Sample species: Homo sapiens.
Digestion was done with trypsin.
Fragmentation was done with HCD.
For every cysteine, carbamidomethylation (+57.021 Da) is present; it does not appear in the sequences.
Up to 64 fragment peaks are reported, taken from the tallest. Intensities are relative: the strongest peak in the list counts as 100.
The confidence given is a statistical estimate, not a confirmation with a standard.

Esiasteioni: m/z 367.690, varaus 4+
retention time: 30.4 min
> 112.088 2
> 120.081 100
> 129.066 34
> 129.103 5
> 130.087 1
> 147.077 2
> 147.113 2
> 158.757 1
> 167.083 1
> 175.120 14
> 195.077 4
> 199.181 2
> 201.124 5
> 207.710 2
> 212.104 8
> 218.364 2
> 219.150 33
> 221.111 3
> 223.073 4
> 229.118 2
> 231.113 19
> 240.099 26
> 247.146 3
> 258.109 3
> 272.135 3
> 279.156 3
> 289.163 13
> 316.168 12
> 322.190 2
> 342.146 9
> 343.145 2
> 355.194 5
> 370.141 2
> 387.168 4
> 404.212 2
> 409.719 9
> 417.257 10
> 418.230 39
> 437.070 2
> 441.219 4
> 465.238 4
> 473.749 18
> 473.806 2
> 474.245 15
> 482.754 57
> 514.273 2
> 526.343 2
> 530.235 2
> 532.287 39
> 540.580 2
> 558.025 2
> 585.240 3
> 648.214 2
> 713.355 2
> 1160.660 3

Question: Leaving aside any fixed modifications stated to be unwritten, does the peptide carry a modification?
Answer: None.

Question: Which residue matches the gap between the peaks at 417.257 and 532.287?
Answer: Between the peaks lies a gap of 115.030, matching aspartate (D), for which the residue mass is 115.027.

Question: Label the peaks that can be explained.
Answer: 175.120: y1 +R | 289.163: y2 +N | 417.257: y3 +K | 532.287: y4 +D | 418.230: y6^2+ +FR | 279.156: y6^3+ | 482.754: y7^2+ +E | 355.194: y8^3+ +V | 404.212: y9^3+ +F | 258.109: b2 +EQ | 272.135: y2-17 | 514.273: y4-18 | 409.719: y6-17^2+ | 473.749: y7-18^2+ | 474.245: y7-17^2+ | 240.099: b2-18 | 387.168: b3-18 | 201.124: internal-VE-28 | 219.150: internal-FV-28 | 229.118: internal-VE | 247.146: internal-FV | 112.088: imm R-17 | 120.081: imm F

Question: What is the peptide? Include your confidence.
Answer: EQFVEFRDKNR
Estimated confidence: near certain

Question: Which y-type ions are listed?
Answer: y1, y2, y3, y4, y6, y7, y8 and y9.

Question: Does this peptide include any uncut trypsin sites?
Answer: 2, located after R7 and K9.